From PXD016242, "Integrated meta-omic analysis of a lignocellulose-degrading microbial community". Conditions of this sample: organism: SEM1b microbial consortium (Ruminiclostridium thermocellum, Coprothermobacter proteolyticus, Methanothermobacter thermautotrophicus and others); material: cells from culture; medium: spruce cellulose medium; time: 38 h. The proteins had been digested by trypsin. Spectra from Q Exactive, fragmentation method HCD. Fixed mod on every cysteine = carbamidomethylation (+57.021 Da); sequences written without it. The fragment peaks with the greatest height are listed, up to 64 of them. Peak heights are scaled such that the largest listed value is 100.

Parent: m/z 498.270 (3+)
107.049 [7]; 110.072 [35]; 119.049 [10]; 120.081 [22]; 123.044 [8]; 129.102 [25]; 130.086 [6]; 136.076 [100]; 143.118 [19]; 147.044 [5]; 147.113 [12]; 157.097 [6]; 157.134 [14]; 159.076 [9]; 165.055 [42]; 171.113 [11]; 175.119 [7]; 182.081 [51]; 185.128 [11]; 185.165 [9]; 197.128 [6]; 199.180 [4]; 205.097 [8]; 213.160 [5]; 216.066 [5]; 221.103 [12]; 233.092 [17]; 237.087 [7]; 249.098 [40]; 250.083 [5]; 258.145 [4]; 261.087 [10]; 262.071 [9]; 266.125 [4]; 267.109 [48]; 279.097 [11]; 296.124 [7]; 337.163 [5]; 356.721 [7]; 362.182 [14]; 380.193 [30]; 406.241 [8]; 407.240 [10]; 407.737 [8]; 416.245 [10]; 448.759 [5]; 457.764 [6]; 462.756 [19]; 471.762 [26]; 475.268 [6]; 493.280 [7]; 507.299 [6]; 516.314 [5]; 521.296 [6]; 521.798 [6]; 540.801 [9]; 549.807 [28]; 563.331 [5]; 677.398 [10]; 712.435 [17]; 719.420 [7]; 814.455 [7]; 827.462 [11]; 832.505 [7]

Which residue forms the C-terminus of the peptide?
Tyrosine, written Y.

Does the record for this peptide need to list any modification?
None to report.

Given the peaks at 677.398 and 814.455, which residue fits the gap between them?
Difference 137.057, in line with histidine (H) (residue mass 137.059).

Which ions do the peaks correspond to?
182.081 (y1); 296.124 (y2); 267.109 (b2); 380.193 (b3); 493.280 (b4); 677.398 (b6); 814.455 (b7); 407.737 (b7^2); 471.762 (b8^2); 521.296 (b9^2); 549.807 (b10^2); 279.097 (y2-17); 249.098 (b2-18); 362.182 (b3-18); 475.268 (b4-18); 462.756 (b8-18^2); 540.801 (b10-18^2); 129.102 (int(VG-28)); 157.097 (int(VG)); 157.134 (int(LA-28)); 185.128 (int(LA)); 266.125 (int(HQ)); 337.163 (int(AHQ)); 110.072 (imm H); 136.076 (imm Y); 521.798 (b9^2 13C)

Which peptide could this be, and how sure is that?
EHILLAHQVGVNY
Confidence: almost certain, 99%